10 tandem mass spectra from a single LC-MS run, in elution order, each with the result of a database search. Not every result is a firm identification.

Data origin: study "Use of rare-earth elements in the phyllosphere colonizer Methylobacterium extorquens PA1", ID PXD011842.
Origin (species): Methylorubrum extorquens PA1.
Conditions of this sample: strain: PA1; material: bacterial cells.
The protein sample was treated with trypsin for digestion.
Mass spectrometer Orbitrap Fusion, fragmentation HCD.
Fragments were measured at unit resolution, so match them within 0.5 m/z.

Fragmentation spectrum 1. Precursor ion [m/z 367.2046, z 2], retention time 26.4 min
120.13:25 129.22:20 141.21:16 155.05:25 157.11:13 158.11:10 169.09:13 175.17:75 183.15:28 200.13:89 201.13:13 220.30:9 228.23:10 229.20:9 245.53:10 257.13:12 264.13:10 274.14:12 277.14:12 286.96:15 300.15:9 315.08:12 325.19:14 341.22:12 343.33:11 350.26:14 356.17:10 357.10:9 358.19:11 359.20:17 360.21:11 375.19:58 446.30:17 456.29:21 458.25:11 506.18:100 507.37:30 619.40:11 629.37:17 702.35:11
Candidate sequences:
#1 GGLM(+15.99)LAR	medium
What each peak is: 506.18 [y4], 200.13 [a3], 175.17 [y1], 375.19 [b4], 507.37 [y4 M+1], 359.20 [y3], 157.11 [y1-H2O], 341.22 [y3-H2O], 358.19 [parent-H2O++], 619.40 [y5], 228.23 [b3 or y2-H2O]

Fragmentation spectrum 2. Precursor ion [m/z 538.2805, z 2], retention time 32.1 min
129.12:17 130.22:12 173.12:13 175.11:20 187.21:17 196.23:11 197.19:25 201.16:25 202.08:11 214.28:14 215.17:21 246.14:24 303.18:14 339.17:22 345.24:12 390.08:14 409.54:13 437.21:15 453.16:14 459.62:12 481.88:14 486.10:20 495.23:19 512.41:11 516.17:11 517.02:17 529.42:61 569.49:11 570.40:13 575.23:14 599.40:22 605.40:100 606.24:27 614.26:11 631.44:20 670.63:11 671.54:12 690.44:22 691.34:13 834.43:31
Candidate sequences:
#1 QLNDPYVAR	fairly high
Calculated mass: 1074.5458 Da | Precursor error: +0.6 ppm
What each peak is: 605.40 [y5], 529.42 [parent-H2O++], 834.43 [y7], 606.24 [y5 M+1], 246.14 [y2], 339.17 [b3-NH3], 175.11 [y1], 303.18 [y5++], 214.28 [a2], 453.16 [b4-H2O], 345.24 [y3]

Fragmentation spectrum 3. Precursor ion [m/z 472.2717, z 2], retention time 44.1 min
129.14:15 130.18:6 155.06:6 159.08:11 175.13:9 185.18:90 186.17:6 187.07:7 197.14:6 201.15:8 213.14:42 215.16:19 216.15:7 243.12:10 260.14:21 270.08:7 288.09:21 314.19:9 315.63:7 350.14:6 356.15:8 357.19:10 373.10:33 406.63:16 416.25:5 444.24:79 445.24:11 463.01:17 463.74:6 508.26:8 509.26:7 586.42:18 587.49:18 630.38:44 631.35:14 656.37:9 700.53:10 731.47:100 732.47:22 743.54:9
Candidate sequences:
#1 LVTWAPTR	fairly high
Calculated mass: 942.5287 Da | Precursor error: +0.2 ppm
What each peak is: 731.47 [y6], 185.18 [a2], 444.24 [y4], 630.38 [y5], 213.14 [b2], 373.10 [y3], 732.47 [y6 M+1], 631.35 [y5 M+1], 159.08 [imm W], 445.24 [y4 M+1], 357.19 [y6-H2O++], 175.13 [y1], 314.19 [b3], 356.15 [y3-NH3], 315.63 [y5++]

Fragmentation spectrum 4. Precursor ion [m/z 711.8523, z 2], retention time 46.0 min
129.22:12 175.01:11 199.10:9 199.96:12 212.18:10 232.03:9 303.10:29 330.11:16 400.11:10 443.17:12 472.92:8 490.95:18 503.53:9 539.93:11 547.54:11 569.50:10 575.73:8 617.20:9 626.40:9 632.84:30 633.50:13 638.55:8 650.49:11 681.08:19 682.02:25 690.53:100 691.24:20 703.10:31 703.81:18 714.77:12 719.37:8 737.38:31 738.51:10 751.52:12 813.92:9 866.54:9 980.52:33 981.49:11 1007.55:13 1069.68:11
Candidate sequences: not identified

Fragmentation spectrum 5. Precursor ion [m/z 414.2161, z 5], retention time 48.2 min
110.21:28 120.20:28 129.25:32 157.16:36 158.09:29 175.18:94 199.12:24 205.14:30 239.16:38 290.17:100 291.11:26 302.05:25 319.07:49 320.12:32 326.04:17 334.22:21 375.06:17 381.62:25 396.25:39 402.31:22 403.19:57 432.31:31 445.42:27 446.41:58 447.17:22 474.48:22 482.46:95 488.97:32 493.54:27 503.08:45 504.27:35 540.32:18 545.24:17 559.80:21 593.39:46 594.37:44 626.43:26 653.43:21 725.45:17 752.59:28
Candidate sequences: none found

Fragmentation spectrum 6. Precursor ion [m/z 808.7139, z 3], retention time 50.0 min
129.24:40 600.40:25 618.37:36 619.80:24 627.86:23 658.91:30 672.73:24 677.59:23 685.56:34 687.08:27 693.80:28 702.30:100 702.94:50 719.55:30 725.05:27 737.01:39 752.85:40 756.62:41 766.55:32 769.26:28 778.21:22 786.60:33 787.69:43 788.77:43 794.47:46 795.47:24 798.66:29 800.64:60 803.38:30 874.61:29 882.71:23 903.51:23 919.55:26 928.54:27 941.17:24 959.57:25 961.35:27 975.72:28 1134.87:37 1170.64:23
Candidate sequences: no reliable match

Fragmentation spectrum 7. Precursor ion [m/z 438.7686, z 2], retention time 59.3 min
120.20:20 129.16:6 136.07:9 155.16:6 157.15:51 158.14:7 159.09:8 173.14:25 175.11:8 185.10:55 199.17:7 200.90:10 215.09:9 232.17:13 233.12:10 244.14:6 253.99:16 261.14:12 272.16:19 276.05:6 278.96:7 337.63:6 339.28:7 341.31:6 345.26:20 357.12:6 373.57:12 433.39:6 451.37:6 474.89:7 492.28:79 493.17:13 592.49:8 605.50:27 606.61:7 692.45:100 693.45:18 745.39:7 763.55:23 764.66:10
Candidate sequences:
#1 LAQILYR	low
What each peak is: 692.45 [y5], 185.10 [b2], 157.15 [a2], 763.55 [y6], 693.45 [y5 M+1], 764.66 [y6 M+1], 136.07 [imm Y], 175.11 [y1], 745.39 [y6-H2O], 433.39 [y3-H2O], 451.37 [y3]

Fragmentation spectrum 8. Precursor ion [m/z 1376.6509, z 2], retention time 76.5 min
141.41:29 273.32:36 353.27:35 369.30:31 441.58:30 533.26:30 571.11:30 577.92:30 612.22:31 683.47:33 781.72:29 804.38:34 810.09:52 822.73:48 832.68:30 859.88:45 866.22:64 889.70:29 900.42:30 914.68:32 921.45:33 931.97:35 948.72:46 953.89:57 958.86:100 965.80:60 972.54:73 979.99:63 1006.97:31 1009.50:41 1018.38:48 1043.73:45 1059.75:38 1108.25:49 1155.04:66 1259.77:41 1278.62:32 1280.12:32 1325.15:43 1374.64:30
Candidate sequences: unassigned

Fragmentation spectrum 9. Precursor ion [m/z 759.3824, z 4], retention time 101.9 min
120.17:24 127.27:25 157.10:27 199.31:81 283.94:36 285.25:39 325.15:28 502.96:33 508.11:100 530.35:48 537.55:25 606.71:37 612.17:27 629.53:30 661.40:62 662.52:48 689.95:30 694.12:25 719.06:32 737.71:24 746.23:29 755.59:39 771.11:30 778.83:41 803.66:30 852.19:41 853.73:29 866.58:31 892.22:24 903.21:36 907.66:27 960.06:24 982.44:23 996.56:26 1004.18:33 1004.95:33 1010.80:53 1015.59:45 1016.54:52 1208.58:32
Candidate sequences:
#1 LLGFDSFAHLKLDDTMAGSPDAAMELLR	low
What each peak is: 199.31 [a2], 661.40 [y5], 1010.80 [b19++], 530.35 [y4], 1015.59 [y9], 903.21 [b16++], 803.66 [y7], 157.10 [y1-H2O], 120.17 [imm F]

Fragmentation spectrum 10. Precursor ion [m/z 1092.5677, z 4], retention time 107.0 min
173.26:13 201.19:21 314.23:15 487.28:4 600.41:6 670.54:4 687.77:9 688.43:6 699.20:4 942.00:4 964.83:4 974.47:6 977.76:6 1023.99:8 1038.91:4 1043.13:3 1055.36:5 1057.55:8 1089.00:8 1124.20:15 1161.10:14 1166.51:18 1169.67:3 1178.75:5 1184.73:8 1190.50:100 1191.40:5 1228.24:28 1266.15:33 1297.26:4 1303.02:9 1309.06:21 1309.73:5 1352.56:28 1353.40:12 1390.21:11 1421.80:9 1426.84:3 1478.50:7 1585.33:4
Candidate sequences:
#1 TVLMQNIAQSITINHPEC(+57.02)YLIVLLIDERPEEVTDMIR	low
What each peak is: 1266.15 [y32+++], 1352.56 [y22++], 201.19 [b2], 1166.51 [y29+++], 314.23 [b3], 173.26 [a2], 1390.21 [y35+++], 1089.00 [y27-H2O+++ or y27-NH3+++], 974.47 [y8-H2O], 600.41 [b11++], 670.54 [b6-NH3], 964.83 [y16++]